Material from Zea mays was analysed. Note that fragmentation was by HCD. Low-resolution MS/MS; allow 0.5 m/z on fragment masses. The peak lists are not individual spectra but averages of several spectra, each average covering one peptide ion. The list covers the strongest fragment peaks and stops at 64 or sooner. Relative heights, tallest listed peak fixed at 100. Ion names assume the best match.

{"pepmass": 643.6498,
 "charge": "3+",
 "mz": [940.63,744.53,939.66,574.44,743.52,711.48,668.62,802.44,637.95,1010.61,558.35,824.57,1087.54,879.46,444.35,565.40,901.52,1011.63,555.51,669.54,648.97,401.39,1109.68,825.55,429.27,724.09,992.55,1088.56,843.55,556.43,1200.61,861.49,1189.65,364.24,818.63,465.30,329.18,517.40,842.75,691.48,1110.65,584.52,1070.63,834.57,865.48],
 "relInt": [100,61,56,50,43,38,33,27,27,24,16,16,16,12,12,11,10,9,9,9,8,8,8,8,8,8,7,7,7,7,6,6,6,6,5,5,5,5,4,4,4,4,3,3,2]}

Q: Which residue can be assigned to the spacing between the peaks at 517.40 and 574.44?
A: Delta = 57.04; match: glycine (G) (residue mass 57.02).

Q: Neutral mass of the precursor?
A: 1927.928 Da = 3 × (m/z − 1.00728).

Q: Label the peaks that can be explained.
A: 364.24 (b3), 465.30 (b4), 517.40 (y4), 555.51 (y10²⁺), 574.44 (y5), 637.95 (precursor-H2O³⁺), 668.62 (y12²⁺), 691.48 (b6), 711.48 (y6), 724.09 (y13-H2O²⁺), 802.44 (b7-H2O), 818.63 (b15-H2O²⁺), 824.57 (y7), 825.55 (y7 13C), 901.52 (b8-H2O), 939.66 (y8), 1010.61 (y9), 1011.63 (y9 13C), 1087.54 (b10-H2O), 1088.56 (b10-H2O 13C), 1109.68 (y10), 1110.65 (y10 13C), 1200.61 (b11-H2O)

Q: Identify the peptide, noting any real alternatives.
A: EPHTEPEVADLHGQLEK
Confidence: high, 99%

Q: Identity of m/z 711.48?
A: The peak at m/z 711.48 belongs to y6, i.e. the last 6 residues (HGQLEK), charge 1+.

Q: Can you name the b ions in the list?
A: b3, b4 and b6.